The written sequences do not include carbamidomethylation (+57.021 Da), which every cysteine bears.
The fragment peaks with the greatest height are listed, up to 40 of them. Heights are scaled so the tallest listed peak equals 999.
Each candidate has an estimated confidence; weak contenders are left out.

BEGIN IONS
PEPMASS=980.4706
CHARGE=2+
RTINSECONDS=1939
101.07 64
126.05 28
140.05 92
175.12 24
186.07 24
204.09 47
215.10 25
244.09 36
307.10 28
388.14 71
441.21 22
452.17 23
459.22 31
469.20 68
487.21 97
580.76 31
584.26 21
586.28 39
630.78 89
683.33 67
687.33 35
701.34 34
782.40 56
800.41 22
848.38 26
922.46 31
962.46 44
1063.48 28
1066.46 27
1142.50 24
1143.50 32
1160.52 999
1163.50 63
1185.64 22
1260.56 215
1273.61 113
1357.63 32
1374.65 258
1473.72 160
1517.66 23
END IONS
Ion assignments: y1+ = 175.12; y8+ = 848.38; y10+ = 1063.48; y11+ = 1160.52; y11++ = 580.76; y12+ = 1273.61; y13+ = 1374.65; y14+ = 1473.72; b4+ = 388.14; b5+ = 487.21; b6+ = 586.28; b7+ = 687.33; b8+ = 800.41; y11-H2O+ = 1142.50; y11-NH3+ = 1143.50; y13-NH3+ = 1357.63; b5-H2O+ = 469.20; b8-H2O+ = 782.40; a5+ = 459.22; int. DV = 215.10; int. QD = 244.09; imm. Q = 101.07
Best candidate: GSQDVVTLPSQSSAANNER
Confidence in the match: 90%
Lower-ranked matches: -
Mods: none; Calculated monoisotopic mass: 1958.9294 Da; Error: -1.4 ppm; Share of listed intensity explained: 72%; Cleavages seen: 8 of 18; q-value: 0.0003; Protein match: Pericentriolar material 1 protein-like isoform X1 (LOC116292407, A0A6P8HI87); Order not shown by the fragments: G1-D4, S10-Q11, S12-E18

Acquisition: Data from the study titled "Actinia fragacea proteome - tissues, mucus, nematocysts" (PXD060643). Species: Actinia fragacea. The digest was prepared with trypsin. The experiment used Q Exactive HF as its mass spectrometer.